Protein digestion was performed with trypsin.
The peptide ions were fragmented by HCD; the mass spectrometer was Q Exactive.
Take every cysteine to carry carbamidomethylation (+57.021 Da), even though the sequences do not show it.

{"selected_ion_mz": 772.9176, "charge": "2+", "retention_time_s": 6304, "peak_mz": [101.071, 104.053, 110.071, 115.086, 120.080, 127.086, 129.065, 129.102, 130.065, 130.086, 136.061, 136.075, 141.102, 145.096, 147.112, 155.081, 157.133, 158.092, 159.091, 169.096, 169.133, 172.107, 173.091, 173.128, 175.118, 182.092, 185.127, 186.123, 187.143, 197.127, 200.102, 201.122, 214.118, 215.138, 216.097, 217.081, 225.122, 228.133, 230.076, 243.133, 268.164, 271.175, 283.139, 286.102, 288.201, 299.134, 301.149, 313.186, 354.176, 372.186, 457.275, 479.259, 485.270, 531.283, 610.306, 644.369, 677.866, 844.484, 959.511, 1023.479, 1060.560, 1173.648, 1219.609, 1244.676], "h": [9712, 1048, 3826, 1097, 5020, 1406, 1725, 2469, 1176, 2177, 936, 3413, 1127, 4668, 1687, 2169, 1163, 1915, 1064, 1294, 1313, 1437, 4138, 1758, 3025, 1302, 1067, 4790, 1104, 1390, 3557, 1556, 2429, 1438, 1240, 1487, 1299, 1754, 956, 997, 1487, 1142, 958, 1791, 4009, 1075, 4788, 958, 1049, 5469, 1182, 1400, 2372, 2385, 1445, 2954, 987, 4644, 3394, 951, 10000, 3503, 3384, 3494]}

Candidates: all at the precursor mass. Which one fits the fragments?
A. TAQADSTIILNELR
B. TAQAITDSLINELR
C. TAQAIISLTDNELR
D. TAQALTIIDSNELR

Candidate B.

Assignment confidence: 99%
Marked peaks:
- imm. Q, 101.071
- a2, 145.096
- b2-H2O, 155.081
- internal-AI-CO, 157.133
- y1-NH3, 158.092
- internal-AQ-CO, 172.107
- b2, 173.091
- internal-SL-CO, 173.128
- y1, 175.118
- internal-AI, 185.127
- internal-IT-CO, 187.143
- internal-IT-H2O, 197.127
- internal-AQ, 200.102
- internal-SL, 201.122
- internal-IT, 215.138
- internal-TD, 217.081
- internal-EL-H2O, 225.122
- internal-IN, 228.133
- internal-EL, 243.133
- y2-NH3, 271.175
- b3-H2O, 283.139
- y2, 288.201
- b3, 301.149
- internal-QAI, 313.186
- b4-H2O, 354.176
- b4, 372.186
- a5, 457.275
- b5, 485.270
- y4, 531.283
- y5, 644.369
- y12-H2O++, 677.866
- y7, 844.484
- y8, 959.511
- y9, 1060.560
- y10, 1173.648
- y11, 1244.676